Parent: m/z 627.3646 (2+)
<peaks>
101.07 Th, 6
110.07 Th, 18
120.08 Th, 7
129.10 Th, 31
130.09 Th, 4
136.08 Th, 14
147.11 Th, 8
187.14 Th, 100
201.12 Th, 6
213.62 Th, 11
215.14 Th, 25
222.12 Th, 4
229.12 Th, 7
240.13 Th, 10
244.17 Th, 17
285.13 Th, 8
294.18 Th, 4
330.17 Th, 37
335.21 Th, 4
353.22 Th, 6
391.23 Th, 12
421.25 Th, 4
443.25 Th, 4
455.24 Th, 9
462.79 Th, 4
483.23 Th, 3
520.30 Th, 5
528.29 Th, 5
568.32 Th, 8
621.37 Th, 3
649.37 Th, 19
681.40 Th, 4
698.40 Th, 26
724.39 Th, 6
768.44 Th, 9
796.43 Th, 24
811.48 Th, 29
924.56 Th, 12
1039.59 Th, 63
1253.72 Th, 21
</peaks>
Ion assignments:
| m/z | ion |
|---|---|
| 147.11 | y1 +K |
| 244.17 | y2 +P |
| 391.23 | y3 +F |
| 528.29 | y4 +H |
| 698.40 | y5 +K[Acetyl] |
| 811.48 | y6 +L |
| 924.56 | y7 +I |
| 462.79 | y7^2 |
| 1039.59 | y8 +D |
| 520.30 | y8^2 |
| 215.14 | b2 +TL |
| 330.17 | b3 +D |
| 443.25 | b4 +I |
| 129.10 | y1-H2O |
| 130.09 | y1-NH3 |
| 568.32 | y9-NH3^2 |
| 187.14 | a2 |
| 1253.72 | prec |
| 201.12 | internal-LD-CO |
| 229.12 | internal-LD |
| 285.13 | internal-HF |
| 421.25 | internal-LK[Acetyl]H |
| 455.24 | internal-K[Acetyl]HF |
| 110.07 | H immonium |
| 120.08 | F immonium |
Possible sequences:
- TLDILK[Acetyl]HFPK (99%)
Elemental formula: C60H96N14O15
Calculated mass: 1252.7180 Da
Share of listed intensity explained: 79%
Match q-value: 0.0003
Protein's organism: Mus musculus
Observed mass: 1252.715 Da

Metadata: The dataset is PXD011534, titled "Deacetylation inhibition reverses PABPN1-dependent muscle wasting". The sample was prepared from Mus musculus. The sample: genotype: PABPN1 knockdown (shRNA); extract: acetyl-lysine peptide enrichment. The proteins were cleaved with trypsin. Note that the instrument was Q Exactive.